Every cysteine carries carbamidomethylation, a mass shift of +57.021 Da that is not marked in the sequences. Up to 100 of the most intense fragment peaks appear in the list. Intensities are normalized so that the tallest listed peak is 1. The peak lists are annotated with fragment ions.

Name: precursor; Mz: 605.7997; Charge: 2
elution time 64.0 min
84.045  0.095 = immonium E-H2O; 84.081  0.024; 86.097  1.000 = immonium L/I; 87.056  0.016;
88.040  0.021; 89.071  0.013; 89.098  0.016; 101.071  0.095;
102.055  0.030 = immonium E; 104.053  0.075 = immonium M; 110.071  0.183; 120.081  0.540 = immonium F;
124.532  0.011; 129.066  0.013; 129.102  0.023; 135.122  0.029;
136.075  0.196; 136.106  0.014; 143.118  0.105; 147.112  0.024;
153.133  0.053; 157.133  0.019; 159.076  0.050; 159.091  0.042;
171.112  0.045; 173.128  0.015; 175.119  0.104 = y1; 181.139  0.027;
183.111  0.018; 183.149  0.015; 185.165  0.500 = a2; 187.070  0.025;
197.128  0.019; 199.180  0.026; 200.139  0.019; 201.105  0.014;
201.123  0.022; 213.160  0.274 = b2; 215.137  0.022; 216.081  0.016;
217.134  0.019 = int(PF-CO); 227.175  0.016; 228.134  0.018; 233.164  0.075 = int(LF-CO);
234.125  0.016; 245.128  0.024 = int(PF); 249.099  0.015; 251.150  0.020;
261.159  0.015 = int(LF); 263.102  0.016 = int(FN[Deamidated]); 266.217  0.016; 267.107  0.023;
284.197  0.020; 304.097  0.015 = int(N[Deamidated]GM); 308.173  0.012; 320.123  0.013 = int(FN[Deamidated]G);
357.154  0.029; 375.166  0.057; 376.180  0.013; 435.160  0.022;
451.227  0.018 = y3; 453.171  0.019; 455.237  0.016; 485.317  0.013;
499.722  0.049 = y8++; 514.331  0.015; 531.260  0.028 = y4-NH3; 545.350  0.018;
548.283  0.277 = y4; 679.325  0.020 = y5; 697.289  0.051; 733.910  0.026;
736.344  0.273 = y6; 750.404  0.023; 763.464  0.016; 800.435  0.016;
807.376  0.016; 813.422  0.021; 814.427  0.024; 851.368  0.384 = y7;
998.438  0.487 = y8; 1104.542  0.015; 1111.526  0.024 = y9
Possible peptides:
- VLFN[Deamidated]GMPFER: 99%
Modifications: deamidation on N4; Molecular formula: C56H83N13O15S; Calculated mass: 1209.5852 Da; Intensity explained: 71%; Protein: UDP-glucose:glycoprotein glucosyltransferase 1 (UGGT1, Q9NYU2); Residues: 634-643; Taxon: Homo sapiens; Neutral mass: 1209.585 Da; Residues the ladder does not order: F8-E9

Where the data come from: The sample material stems from Homo sapiens. Fragmented using HCD.